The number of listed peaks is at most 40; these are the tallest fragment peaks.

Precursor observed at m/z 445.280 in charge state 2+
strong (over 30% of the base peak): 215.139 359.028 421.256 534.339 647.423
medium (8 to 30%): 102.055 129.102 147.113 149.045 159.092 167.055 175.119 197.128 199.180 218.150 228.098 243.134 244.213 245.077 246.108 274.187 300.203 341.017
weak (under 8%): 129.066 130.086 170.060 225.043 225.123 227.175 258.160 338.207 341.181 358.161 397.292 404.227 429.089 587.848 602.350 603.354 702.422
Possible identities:
  EILLFVR (0.99)
Elemental formula: C43H72N10O10
Bonds covered: 5 of 6
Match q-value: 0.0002
Neutral mass: 888.545 Da
Ions assigned: y5 647.42 | a2 215.14 | y3 421.26 | y4 534.34 | a1 102.06 | y1 175.12 | b2 243.13 | y2 274.19 | internal-IL-CO 199.18 | b3-H2O 338.21 | internal-IL 227.18 | b2-H2O 225.12 | y3-NH3 404.23

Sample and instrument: Sample source (organism): Entamoeba histolytica HM-1:IMSS. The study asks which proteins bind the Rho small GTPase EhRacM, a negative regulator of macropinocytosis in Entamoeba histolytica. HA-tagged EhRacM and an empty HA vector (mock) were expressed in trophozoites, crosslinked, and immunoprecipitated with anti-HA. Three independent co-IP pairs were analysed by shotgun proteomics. Peptides were generated by digestion with trypsin. Instrument | Orbitrap Fusion Lumos.